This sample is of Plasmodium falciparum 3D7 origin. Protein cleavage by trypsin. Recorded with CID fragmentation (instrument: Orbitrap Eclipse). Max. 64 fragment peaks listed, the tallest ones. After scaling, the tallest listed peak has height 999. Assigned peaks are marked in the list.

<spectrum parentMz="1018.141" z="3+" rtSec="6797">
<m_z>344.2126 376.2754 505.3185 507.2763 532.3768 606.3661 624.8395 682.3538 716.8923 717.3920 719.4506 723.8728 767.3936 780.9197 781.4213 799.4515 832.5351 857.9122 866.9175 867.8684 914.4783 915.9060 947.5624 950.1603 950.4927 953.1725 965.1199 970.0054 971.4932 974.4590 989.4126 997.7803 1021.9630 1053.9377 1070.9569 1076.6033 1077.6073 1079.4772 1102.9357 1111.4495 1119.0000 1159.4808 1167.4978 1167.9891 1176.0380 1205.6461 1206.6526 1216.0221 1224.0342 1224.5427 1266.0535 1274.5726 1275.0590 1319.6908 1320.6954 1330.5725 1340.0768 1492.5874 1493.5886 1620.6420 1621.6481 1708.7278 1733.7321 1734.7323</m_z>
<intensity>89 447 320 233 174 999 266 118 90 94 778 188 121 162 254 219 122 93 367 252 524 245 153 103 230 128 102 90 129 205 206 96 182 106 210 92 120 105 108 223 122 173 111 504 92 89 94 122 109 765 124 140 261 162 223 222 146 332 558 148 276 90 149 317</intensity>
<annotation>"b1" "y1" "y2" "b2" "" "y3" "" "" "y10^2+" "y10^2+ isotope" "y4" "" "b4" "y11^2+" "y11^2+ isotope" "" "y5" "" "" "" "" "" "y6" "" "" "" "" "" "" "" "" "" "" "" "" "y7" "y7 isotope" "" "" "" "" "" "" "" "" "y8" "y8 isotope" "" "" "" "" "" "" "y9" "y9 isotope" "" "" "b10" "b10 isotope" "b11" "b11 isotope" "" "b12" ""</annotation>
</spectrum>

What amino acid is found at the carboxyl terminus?
Lysine [K].

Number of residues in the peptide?
21 residues long.

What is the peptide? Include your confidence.
(tmt)-NYPYNDDS(ph)DVQLNEEDIITEK(tmt)
Probability correct: 90%
Other possibilities: (tmt)-NYPY(ph)NDDSDVQLNEEDIITEK(tmt) [5%]
The fragments leave the site open.

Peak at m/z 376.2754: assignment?
m/z 376.2754: y1, the last residue (K), charge 1+.

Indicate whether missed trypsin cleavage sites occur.
No site was missed.

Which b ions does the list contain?
b1, b2, b4, b10, b11 and b12.

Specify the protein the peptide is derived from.
Basal complex protein BCP1 (PF3D7_1436200, Q8ILA2), residues 1148 to 1168.